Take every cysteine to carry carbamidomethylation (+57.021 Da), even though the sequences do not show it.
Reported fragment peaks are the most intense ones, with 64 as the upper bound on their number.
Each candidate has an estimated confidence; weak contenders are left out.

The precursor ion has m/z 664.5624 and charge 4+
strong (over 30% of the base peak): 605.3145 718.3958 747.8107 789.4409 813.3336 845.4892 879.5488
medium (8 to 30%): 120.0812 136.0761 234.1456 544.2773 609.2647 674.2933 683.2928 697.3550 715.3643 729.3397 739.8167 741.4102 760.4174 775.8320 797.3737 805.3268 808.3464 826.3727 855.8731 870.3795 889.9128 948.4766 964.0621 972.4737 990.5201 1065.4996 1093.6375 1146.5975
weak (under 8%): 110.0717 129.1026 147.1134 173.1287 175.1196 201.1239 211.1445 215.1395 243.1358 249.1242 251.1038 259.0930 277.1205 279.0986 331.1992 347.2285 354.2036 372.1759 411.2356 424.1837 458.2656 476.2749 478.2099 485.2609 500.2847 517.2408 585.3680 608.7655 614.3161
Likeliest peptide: YDFENKDSASAHEMLQALEELSK
Chance of being right: 99%
Mods: none
Chemical formula: C114H175N29O42S
Calculated monoisotopic mass: 2654.2170 Da
Share of listed intensity explained: 46%
Backbone bonds with an ion: 11 of 22
Protein: phosphoglucomutase (alpha-D-glucose-1,6-bisphosphate-dependent) (BN1205_033350, A0A0F7USE7)
Protein positions: 497-519
Organism: Toxoplasma gondii
Precursor neutral mass: 2654.220 Da
Order not shown by the fragments: Y1-D2, F3-H12, L15-Q16
Annotated peaks: {"y1": 147.1134, "y2": 234.1456, "y3": 347.2285, "y4": 476.2749, "y5": 605.3145, "y6": 718.3958, "y7": 789.4409, "b2": 279.0986, "b12++": 683.2928, "b13++": 747.8107, "b14++": 813.3336, "y1-H2O": 129.1026, "y4-H2O": 458.2656, "b12-H2O++": 674.2933, "a2": 251.1038, "int(LS-CO)": 173.1287, "int(LS)": 201.1239, "int(LE-CO)": 215.1395, "int(LE)": 243.1358, "int(FE-CO)": 249.1242, "int(EE)": 259.0930, "int(FE)": 277.1205, "int(LEE)": 372.1759, "int(LEEL)": 485.2609, "immonium H": 110.0717, "immonium F": 120.0812, "immonium Y": 136.0761}

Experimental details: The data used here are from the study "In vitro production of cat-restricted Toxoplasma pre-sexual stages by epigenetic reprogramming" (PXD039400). Organisms in this study: Homo sapiens and Toxoplasma gondii RH. The study tests whether the transcription factors AP2XII-1 and AP2XI-2 repress merozoite genes in Toxoplasma tachyzoites. Human fibroblasts were infected with an RH strain in which both factors carry auxin-inducible degrons. The cells were treated with indole-3-acetic acid for 24, 32 or 48 h or mock-treated, and whole-proteome changes were measured in three biological replicates per condition. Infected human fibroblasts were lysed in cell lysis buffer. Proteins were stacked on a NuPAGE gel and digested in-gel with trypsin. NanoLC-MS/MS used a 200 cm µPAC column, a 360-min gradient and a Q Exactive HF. Sample conditions: strain: RH AP2XII-1 mAID / AP2XI-2 mAID; material: infected human foreskin fibroblast cells; genotype: AP2XII-1 and AP2XI-2 conditional double knockdown (auxin-inducible degron); treatment: indole-3-acetic acid (AP2 depletion); time: 48 h; medium: DMEM with 10% fetal bovine serum. Enzyme: trypsin. The data come from Q Exactive HF.